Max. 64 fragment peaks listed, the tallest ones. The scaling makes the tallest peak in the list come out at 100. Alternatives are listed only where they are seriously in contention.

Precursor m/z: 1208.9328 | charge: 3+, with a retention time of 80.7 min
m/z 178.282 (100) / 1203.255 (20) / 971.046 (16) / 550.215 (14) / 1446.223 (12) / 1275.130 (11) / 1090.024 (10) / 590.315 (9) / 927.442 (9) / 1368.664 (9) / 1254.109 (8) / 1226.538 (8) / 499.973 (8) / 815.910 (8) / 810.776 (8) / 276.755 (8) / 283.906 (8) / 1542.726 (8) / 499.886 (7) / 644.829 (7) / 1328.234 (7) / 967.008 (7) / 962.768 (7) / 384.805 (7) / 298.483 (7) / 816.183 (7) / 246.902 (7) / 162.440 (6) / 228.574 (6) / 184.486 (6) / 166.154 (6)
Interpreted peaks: 590.32 [y5], 927.44 [y16++], 1090.02 [y19++ +PID], 1275.13 [y22++ +LKE], 1446.22 [y26++], 550.22 [b5], 1368.66 [b25++], 1203.26 [parent-NH3+++]
Suggested sequence: DYEAALASLAALKEPIDAYFDHTMVIADNESLK
Probability correct: 60%
Competing matches: none found

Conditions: Source organism: Bacillus subtilis subsp. subtilis str. 168. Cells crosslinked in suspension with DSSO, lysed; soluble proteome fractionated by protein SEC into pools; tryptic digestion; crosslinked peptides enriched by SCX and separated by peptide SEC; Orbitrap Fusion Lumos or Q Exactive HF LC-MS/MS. Conditions of this sample: strain: 168; material: cells, soluble proteome; treatment: in-cell crosslinking with DSSO; extract: crosslinked peptides enriched by cation exchange and size exclusion chromatography. Digestion protease: trypsin. The mass spectrometer was Orbitrap Fusion Lumos.